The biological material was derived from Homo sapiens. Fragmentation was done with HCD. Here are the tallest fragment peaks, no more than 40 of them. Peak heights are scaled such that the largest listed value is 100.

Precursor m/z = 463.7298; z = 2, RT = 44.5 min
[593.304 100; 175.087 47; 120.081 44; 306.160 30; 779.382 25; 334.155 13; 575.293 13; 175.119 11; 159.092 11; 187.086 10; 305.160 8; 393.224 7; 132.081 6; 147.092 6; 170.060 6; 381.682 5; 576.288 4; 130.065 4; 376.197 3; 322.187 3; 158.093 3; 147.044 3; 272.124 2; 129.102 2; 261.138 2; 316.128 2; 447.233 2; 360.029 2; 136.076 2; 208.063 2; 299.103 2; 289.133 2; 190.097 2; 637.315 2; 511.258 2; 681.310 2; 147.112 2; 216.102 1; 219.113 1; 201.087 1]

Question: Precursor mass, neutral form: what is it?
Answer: 925.445 Da, obtained as 2 × (m/z − 1.00728).

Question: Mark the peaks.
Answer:
mz,ion
120.081,imm F
158.093,y1-17
159.092,imm W
175.119,y1
201.087,int. EA
219.113,int. AF
272.124,int. EAA
305.160,y2-17
306.160,a2
316.128,int. WE
322.187,y2
334.155,b2
376.197,y3-17
381.682,y6-17^2
393.224,y3
447.233,y4-17
575.293,y5-18
593.304,y5
779.382,y6

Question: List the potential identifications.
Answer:
1) FWEAAFR (very strong)

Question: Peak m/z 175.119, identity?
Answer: mz=175.119; ion=y1; description=the last residue (R), charge 1+